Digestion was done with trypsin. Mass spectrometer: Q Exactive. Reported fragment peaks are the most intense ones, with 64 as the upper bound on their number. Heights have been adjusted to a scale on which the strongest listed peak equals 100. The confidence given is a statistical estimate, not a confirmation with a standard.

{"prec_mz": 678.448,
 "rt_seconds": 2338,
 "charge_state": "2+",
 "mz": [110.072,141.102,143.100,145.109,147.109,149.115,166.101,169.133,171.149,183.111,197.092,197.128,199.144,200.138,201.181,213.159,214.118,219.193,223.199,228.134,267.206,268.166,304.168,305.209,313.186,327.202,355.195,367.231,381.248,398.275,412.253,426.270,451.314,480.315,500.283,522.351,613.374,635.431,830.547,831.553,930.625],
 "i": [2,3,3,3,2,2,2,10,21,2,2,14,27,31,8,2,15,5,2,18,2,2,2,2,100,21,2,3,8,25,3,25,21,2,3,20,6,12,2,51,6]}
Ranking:
#1 VVNIVPVIAK[iTRAQ8plex], secure, 99%
PTMs: an iTRAQ 8-plex tag on K10 | Formula: C57[13C]7H114N15[15N]O15 | Intensity explained: 87% | Bond coverage: 7 of 9 | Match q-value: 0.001 | Measured neutral mass: 1354.881 Da | Order not shown by the fragments: P6-V7
Explained peaks: 451.314 = y1+, 522.351 = y2+, 635.431 = y3+, 831.553 = y5+, 930.625 = y6+, 199.144 = b2+, 313.186 = b3+, 426.270 = b4+, 171.149 = a2+, 398.275 = a4+, 169.133 = internal VP-CO, 197.128 = internal VP, 200.138 = internal NI-CO, 213.159 = internal IV, 214.118 = internal VN, 228.134 = internal NI, 327.202 = internal VNI, 381.248 = internal PVIA, 305.209 = whole tag